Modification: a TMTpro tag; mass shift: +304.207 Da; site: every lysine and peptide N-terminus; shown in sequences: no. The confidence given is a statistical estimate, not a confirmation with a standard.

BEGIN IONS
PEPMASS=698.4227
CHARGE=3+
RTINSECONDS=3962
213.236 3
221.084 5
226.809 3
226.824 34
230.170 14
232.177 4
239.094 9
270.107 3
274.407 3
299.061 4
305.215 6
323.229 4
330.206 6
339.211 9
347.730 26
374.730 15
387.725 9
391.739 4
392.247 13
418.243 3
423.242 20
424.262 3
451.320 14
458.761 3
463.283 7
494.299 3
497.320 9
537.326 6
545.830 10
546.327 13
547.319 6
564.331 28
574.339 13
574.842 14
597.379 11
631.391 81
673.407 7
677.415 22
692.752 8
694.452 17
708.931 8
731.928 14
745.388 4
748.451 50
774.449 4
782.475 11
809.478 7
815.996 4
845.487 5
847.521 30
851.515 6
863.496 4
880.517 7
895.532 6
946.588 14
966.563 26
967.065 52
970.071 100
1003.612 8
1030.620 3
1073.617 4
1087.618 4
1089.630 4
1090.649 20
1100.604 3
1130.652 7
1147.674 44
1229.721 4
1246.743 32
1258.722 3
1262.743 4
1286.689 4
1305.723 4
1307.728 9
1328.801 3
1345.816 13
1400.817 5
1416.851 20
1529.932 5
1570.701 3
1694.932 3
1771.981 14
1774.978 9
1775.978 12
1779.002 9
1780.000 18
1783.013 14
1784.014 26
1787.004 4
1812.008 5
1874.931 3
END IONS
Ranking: {"SATIAVVGPLADSKR": 0.99}
Elemental formula: C80[13C]14H163N21[15N]4O27 | Matched intensity: 41% | Bonds covered: 11 of 14 | Measured neutral mass: 2092.246 Da | Order not fixed by the main ion series: P9-L10, S13-R15
Peak identities:
305.215,intact tag
347.730,y3++
392.247,b1+
463.283,b2+
545.830,y7++
546.327,y7++ 13C
564.331,b3+
574.339,y8++
574.842,y8++ 13C
673.407,y10++
677.415,b4+
692.752,precursor-NH3+++
694.452,y3+
708.931,y11++
748.451,b5+
809.478,y4+
815.996,y13++
847.521,b6+
851.515,y14++
863.496,y5-NH3+
880.517,y5+
946.588,b7+
1003.612,b8+
1073.617,y7-NH3+
1090.649,y7+
1130.652,y8-NH3+
1147.674,y8+
1229.721,y9-NH3+
1246.743,y9+
1345.816,y10+
1416.851,y11+
1529.932,y12+

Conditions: Enzymatic digestion was performed using trypsin. Acquired on Orbitrap Fusion Lumos.